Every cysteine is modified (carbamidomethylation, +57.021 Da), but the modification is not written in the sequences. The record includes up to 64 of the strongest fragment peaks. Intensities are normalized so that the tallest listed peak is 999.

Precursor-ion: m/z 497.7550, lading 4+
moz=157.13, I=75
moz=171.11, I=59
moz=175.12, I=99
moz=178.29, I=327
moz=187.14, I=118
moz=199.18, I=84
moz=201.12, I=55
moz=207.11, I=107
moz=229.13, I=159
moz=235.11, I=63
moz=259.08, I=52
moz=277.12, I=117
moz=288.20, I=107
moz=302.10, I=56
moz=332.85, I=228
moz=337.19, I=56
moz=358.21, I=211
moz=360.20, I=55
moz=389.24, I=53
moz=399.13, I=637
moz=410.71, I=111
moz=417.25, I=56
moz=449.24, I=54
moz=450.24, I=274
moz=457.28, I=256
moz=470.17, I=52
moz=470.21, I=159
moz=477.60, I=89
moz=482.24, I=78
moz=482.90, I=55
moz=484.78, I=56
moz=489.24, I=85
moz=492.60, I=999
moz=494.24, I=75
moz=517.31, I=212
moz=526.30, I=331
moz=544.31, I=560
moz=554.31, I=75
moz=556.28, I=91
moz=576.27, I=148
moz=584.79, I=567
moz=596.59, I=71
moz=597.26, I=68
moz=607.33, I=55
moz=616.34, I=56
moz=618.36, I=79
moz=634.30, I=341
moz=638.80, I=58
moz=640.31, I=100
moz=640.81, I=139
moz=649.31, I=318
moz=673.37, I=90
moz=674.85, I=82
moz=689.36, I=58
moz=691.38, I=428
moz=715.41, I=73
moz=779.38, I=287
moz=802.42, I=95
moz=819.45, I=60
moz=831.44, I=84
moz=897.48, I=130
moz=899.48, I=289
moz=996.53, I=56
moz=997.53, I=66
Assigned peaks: y1 at 175.12 | y2 at 288.20 | y3 at 417.25 | y4 at 554.31 | y6 at 802.42 | y7 at 899.48 | y7++ at 450.24 | y8 at 996.53 | y8+++ at 332.85 | y9++ at 556.28 | y10++ at 584.79 | y11++ at 649.31 | y12+++ at 482.24 | b5 at 457.28 | b6 at 544.31 | b7 at 691.38 | b8++ at 410.71 | y10-NH3++ at 576.27 | y11-H2O++ at 640.31 | b6-H2O at 526.30 | b7-H2O at 673.37 | b7-H2O++ at 337.19 | GL internal at 171.11 | LS internal at 201.12 | SF-CO internal at 207.11 | SF internal at 235.11 | FE internal at 277.12 | EGD internal at 302.10 | y11-H2O++ iso1 at 640.81 | y8 iso1 at 997.53
Putative peptide: KASGLSFEGDPPTFHELR
Estimated probability: 99%
Modified residues: none | Molecular formula: C89H134N24O28 | Theoretical neutral mass: 1986.9799 Da | Precursor mass error: +5.5 ppm | Explained intensity: 50% | Bonds covered: 12 of 17 | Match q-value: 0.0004

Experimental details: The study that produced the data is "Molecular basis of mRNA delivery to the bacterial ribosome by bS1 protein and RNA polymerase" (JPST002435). The biological material was derived from Escherichia coli. Sample details: fraction: peptide SEC fraction 11. The peptides result from digestion with trypsin. Fragmentation: HCD; instrument: Orbitrap Fusion Lumos.